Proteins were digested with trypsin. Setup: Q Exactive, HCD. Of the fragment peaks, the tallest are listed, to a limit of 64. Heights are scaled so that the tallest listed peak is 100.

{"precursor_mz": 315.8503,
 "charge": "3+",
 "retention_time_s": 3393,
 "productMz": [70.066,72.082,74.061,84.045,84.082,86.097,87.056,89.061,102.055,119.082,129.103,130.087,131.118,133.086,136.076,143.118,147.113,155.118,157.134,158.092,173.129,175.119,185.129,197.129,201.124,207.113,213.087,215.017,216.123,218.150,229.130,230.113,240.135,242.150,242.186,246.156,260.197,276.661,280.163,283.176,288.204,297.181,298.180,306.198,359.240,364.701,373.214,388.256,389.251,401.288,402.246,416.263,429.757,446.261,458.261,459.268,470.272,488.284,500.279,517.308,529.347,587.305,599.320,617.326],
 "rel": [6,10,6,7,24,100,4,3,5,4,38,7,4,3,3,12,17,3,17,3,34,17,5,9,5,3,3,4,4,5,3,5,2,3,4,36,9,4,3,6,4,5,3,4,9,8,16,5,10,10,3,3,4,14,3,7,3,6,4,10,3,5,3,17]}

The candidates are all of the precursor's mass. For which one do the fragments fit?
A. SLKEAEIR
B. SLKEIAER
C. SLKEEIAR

Result: C, SLKEEIAR.

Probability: 99%
Ion assignments: 84.045 = imm E-H2O | 84.082 = imm K-NH3 | 86.097 = imm L/I | 102.055 = imm E | 157.134 = int. IA-CO | 158.092 = y1-NH3 | 173.129 = a2 | 175.119 = y1 | 185.129 = int. IA | 201.124 = b2 | 229.130 = y2-NH3 | 242.186 = int. LK | 246.156 = y2 | 359.240 = y3 | 364.701 = y6-NH3^2 | 373.214 = y6^2 | 429.757 = y7^2 | 458.261 = b4 | 470.272 = y4-H2O | 488.284 = y4 | 587.305 = b5 | 599.320 = y5-H2O | 617.326 = y5